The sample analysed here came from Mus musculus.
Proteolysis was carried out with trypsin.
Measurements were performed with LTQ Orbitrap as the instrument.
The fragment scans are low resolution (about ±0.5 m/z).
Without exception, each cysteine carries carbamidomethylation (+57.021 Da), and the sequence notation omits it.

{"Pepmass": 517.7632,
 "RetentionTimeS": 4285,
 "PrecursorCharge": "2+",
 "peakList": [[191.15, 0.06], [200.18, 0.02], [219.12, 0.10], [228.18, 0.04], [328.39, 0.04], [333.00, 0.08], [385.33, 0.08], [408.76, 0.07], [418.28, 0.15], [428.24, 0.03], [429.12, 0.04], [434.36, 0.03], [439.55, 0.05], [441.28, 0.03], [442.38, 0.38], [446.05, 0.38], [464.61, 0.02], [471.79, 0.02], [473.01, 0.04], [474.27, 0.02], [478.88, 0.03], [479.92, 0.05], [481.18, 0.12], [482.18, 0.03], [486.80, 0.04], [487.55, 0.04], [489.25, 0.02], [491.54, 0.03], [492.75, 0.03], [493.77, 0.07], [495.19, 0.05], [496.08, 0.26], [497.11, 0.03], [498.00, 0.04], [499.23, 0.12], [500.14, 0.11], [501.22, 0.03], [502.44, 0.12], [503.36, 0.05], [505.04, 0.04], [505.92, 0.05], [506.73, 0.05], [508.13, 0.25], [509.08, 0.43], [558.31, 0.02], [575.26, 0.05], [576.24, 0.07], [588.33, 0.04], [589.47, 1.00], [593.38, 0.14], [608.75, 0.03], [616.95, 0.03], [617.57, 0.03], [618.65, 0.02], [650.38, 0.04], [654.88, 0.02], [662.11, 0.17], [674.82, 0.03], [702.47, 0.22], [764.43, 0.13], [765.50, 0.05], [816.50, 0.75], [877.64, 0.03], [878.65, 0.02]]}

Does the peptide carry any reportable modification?
Yes, it carries a heavy SILAC label on R9.

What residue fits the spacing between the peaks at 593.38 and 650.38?
The separation is 57.00, consistent with glycine (G) at residue mass 57.02.

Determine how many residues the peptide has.
9 residues long.

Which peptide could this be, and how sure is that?
SMNIFGGFR[+6.0201] (0.99)

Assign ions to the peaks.
328.39 y2, 385.33 y3, 442.38 y4, 589.47 y5, 702.47 y6, 816.50 y7, 219.12 b2, 593.38 b5, 650.38 b6, 428.24 b4-H2O, 575.26 b5-H2O, 576.24 b5-NH3, 191.15 a2, 418.28 a4, 509.08 precursor-H2O++

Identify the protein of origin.
Mitochondrial adenyl nucleotide antiporter SLC25A24 (Slc25a24, Q8BMD8), residues 229 to 237.